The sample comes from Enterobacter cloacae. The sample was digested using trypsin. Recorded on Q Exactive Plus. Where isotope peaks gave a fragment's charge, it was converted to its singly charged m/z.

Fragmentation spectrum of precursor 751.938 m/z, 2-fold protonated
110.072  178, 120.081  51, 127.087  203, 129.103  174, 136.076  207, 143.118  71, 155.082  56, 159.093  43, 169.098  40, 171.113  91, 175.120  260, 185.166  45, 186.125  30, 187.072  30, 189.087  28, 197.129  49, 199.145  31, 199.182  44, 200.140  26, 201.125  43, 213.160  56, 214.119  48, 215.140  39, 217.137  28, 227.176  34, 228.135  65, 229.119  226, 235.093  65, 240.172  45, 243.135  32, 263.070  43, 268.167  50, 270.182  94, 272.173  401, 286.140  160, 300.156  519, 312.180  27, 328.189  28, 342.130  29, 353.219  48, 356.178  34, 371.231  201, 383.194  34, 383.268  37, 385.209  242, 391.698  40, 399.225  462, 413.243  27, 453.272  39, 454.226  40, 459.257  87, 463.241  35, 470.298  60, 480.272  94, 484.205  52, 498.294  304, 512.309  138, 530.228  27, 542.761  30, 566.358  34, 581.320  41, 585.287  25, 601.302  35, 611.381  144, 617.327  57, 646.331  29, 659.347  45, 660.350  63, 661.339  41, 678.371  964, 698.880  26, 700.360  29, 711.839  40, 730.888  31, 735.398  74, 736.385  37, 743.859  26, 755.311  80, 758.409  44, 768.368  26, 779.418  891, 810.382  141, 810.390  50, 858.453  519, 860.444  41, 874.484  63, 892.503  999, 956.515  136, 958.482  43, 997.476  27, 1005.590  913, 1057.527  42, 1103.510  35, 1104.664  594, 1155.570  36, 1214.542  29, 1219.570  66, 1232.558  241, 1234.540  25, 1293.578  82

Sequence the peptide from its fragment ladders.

The precursor m/z of 751.938 at charge 2+ translates to a neutral mass of 1501.861 Da.

y ions, from the C-terminus, starting at water plus a proton (19.018):
y1 175.120: +156.102 = R
y2 312.180: +137.060 = H
y4 480.272: +168.092 = a gap that fits A + P (order open)
y5 581.320: +101.048 = T
y6 678.371: +97.051 = P
y7 779.418: +101.047 = T
y8 892.503: +113.085 = L/I
y9 1005.590: +113.087 = L/I
y10 1104.664: +99.074 = V
Subtracting the last y ion from MH+: 398.20 = residues left unassigned

b ladder, read from the N-terminal end, beginning with a proton (1.007):
b2 229.119: +228.112 = a gap that fits D + L/I, or E + V, or M + P (order open)
b3 300.156: +71.037 = A
b4 399.225: +99.069 = V
b5 498.294: +99.069 = V
b6 611.381: +113.087 = L/I

That gives (228.112 Da)AVVLLTPT(168.092 Da)HR; these steps do not settle the rest. Any L could be I.

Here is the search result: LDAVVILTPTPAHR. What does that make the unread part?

228.112: LD, 228.111 by calculation
168.092: PA, 168.090 by calculation
Whole peptide: calculated 1501.862 Da, measured 1501.861.

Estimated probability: 0.99
Fragment annotation:
110.072  imm(H)
143.118  internal AV-CO
169.098  internal PA
171.113  internal AV
175.120  y1
185.166  internal VI-CO
187.072  internal DA
197.129  internal LT-H2O
199.145  internal VV
199.182  internal IL-CO
201.125  a2
213.160  internal VI
215.140  internal LT
227.176  internal IL
229.119  b2
270.182  internal AVV
286.140  internal DAV
300.156  b3
312.180  y2
371.231  a4
383.268  internal AVVI
385.209  internal DAVV
399.225  b4
413.243  internal LTPT
463.241  y4-NH3
470.298  a5
480.272  y4
498.294  b5
581.320  y5
611.381  b6
661.339  y6-NH3
678.371  y6
779.418  y7
874.484  y8-H2O
892.503  y8
1005.590  y9
1104.664  y10